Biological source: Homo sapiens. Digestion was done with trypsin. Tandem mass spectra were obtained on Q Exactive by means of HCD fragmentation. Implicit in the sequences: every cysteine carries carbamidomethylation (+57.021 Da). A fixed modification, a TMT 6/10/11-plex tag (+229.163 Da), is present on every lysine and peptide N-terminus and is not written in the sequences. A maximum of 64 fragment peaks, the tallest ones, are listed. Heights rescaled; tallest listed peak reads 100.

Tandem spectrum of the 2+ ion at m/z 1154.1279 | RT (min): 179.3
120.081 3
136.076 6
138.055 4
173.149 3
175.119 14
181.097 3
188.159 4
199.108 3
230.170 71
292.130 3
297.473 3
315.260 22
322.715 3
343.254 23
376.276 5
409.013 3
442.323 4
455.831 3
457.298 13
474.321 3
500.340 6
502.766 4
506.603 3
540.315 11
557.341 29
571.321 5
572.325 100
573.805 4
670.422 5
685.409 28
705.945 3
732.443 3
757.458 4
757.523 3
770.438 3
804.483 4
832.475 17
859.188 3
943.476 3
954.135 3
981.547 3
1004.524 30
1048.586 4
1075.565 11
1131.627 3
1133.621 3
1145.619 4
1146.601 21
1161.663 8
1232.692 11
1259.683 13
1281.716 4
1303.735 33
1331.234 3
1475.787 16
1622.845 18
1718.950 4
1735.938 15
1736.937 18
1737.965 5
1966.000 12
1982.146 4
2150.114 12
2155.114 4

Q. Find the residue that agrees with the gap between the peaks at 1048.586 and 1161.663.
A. gap=113.077; residue=leucine or isoleucine (L/I); residue mass=113.084

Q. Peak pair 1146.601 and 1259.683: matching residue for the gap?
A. Difference 113.082, in line with leucine or isoleucine (L/I) (residue mass 113.084).

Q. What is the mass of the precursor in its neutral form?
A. 2306.241 Da = 2 × (m/z − 1.00728).

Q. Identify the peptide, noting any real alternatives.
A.
  LNDLFGDAALYQSLPTLAR: very strong

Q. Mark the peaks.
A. 120.081 [imm F], 136.076 [imm Y], 175.119 [y_1], 181.097 [int. PT-H2O], 199.108 [int. PT], 230.170 [cleaved tag], 292.130 [int. YQ], 315.260 [a_1], 343.254 [b_1], 457.298 [b_2], 540.315 [y_5-NH3], 557.341 [y_5], 572.325 [b_3], 670.422 [y_6], 685.409 [b_4], 757.458 [y_7], 804.483 [a_5], 832.475 [b_5], 1004.524 [b_7], 1048.586 [y_9], 1075.565 [b_8], 1145.619 [parent-NH3(2+)], 1146.601 [b_9], 1161.663 [y_10], 1232.692 [y_11], 1259.683 [b_10], 1303.735 [y_12], 1475.787 [y_14], 1622.845 [y_15], 1735.938 [y_16], 1736.937 [y_16 isotope]

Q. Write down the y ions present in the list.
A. y1, y5, y6, y7, y9, y10, y11, y12, y14, y15 and y16.

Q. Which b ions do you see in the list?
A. b1, b2, b3, b4, b5, b7, b8, b9 and b10.

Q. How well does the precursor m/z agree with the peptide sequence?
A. theoretical_mz=1154.1309; error=-2.6 ppm.

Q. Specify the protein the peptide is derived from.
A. Huntingtin (HTT, P42858), residues 2205 to 2223.